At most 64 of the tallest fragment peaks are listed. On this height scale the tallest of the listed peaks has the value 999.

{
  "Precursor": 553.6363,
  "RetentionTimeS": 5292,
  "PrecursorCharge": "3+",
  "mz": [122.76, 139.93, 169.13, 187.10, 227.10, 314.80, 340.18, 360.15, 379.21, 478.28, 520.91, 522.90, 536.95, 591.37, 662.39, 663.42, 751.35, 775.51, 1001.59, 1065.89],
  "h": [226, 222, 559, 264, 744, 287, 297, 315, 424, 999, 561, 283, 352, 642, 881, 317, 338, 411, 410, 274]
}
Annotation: y3 (379.21); y4 (478.28); y5 (591.37); y6 (662.39); y9 (1001.59); b3 (360.15); internal PE (227.10)
Possible identities:
#1 LMDVAQPELAIVFGR, 90%
PTMs: none
Precursor mass error: +0.5 ppm
Bonds covered: 6 of 14
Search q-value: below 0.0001
Protein match: DEAD-box ATP-dependent RNA helicase CshA (cshA, P0A4D7)
Position in protein: 233-247
Protein's organism: Streptococcus pneumoniae

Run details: The sample was obtained from Streptococcus pneumoniae TIGR4. Recorded for this sample: strain: TIGR4; material: purified 70S ribosome; extract: in-gel trypsin digest, three gel slices. Digestion protease: trypsin. The spectra were recorded on Q Exactive HF.